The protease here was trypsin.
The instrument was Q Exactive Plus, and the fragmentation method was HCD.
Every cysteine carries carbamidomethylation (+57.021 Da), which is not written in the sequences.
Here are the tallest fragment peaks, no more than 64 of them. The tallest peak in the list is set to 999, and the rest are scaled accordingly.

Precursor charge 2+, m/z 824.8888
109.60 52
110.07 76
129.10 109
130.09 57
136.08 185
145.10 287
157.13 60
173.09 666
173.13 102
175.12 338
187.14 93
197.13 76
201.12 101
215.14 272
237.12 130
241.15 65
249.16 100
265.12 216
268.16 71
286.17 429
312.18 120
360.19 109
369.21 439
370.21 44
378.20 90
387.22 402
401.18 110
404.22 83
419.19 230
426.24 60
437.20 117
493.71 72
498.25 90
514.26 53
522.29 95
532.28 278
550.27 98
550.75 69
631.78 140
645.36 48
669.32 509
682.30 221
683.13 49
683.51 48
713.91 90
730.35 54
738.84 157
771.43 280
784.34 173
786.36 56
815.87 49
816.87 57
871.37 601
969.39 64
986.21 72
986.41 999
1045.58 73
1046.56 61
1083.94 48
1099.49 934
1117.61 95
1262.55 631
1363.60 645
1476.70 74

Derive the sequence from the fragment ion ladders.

The precursor has m/z 824.8888 and charge 2+, which gives a neutral mass of 1647.763 Da.

The y-ion series, read from the C-terminus, with a start of 19.018 (water plus a proton):
y1 175.12: +156.10 = R
y2 312.18: +137.06 = H
y3 498.25: +186.07 = W
y5 669.32: +171.07 = perhaps G + N (order unknown)
y6 784.34: +115.02 = D
y7 871.37: +87.03 = S
y8 986.41: +115.04 = D
y9 1099.49: +113.08 = L/I
y10 1262.55: +163.06 = Y
y11 1363.60: +101.05 = T
From the final y ion to the full peptide (MH+): 285.17 = unidentified residues

b ladder, starting at 1.007 for a proton, read from the N-terminus:
b2 173.09: +172.08 = perhaps A + T (order unknown)
b3 286.17: +113.08 = L/I
b4 387.22: +101.05 = T

Result: (172.08 Da)LTYLDSD(171.07 Da)WHR, incomplete where a mass is shown. Read L as L or I.

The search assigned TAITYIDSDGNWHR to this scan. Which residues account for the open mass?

TA weighs 172.085, for the gap of 172.08.
GN weighs 171.064, for the gap of 171.07.
Its calculated mass is 1647.764 Da, and the precursor gives 1647.763.

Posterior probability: 99%
Peak annotations: 110.07 is imm H, 136.08 is imm Y, 145.10 is a(2), 173.09 is b(2), 175.12 is y(1), 187.14 is internal IT-CO, 197.13 is internal IT-H2O, 215.14 is internal IT, 237.12 is internal TY-CO, 265.12 is internal TY, 268.16 is b(3)-H2O, 286.17 is b(3), 312.18 is y(2), 360.19 is internal ITY-H2O, 369.21 is b(4)-H2O, 378.20 is internal ITY, 387.22 is b(4), 493.71 is y(8)^2, 498.25 is y(3), 532.28 is b(5)-H2O, 631.78 is y(10)^2, 645.36 is b(6)-H2O, 669.32 is y(5), 682.30 is y(11)^2, 738.84 is y(12)^2, 784.34 is y(6), 815.87 is parent-H2O^2, 871.37 is y(7), 969.39 is y(8)-NH3, 986.41 is y(8), 1099.49 is y(9), 1262.55 is y(10), 1363.60 is y(11)